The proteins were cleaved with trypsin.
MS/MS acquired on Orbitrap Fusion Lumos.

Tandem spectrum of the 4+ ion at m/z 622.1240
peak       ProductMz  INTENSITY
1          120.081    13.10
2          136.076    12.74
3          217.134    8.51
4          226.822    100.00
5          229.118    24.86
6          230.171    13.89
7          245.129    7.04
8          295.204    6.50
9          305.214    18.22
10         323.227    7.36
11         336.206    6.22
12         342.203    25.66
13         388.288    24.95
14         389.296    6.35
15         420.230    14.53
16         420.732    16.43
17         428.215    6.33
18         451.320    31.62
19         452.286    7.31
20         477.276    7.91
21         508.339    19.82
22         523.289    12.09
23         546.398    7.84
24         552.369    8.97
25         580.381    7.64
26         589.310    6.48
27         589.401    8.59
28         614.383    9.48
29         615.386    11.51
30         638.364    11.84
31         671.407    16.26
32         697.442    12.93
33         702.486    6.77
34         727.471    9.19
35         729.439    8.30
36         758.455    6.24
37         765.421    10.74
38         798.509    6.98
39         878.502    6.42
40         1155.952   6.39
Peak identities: {"451.320": "y1", "508.339": "y2", "671.407": "y3", "336.206": "y3^2", "523.289": "b2", "765.421": "b4", "878.502": "b5", "729.439": "b7^2", "120.081": "immonium F", "136.076": "immonium Y", "305.214": "cleaved tag"}
Peptide: (+304.21)-M(+15.99)ALELFK(+304.21)PFIYGK(+304.21) (0.99)
Calculated mass: 2484.4636 Da | Error: +1.3 ppm | Share of listed intensity explained: 28% | Bond coverage: 7 of 12 | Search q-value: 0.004 | Order not fixed by the main ion series: M1-A2, L3-E4, F6-K7, P8-I10